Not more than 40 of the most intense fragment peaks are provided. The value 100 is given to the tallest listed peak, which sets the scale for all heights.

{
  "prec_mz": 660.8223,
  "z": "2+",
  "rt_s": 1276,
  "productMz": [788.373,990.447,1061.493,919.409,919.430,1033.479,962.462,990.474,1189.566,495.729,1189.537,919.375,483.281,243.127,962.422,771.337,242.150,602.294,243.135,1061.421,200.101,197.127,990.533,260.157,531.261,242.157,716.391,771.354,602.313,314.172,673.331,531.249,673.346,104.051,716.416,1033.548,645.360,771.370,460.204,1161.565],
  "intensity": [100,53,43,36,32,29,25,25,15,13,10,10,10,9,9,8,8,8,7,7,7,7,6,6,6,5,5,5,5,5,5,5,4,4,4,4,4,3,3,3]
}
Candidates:
1) RSWTAADMAAQI (high, 99%)
Modified residues: none
Molecular formula: C56H89N17O18S
Calculated monoisotopic mass: 1319.6292 Da
Matched intensity: 69%
Cleavages seen: 8 of 11
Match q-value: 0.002
Precursor neutral mass: 1319.630 Da
Fragment matches: 260.157 y2, 531.261 b4, 602.313 b5, 673.346 b6, 788.373 b7, 919.409 b8, 460.204 b8(2+), 990.447 b9, 495.729 b9(2+), 1061.493 b10, 531.249 b10(2+), 1189.537 b11, 242.150 y2-H2O, 243.135 y2-NH3, 314.172 y3-NH3, 771.337 b7-NH3, 962.462 a9, 1033.479 a10, 1161.565 a11, 200.101 internal AQ, 104.051 M immonium

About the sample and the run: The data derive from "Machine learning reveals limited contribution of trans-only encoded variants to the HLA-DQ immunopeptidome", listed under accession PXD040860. Material from Homo sapiens was analysed. The sample: run type: fraction series; strain: IHW09060; material: HLA-homozygous B lymphoblastoid cells; medium: RPMI with 15% fetal bovine serum and sodium pyruvate; extract: HLA-DQ-bound peptides (SPVL3 antibody affinity eluate); fraction: RP-HPLC fraction 22. No digest: the peptides were measured without adding a protease. The spectra were recorded on TripleTOF 5600.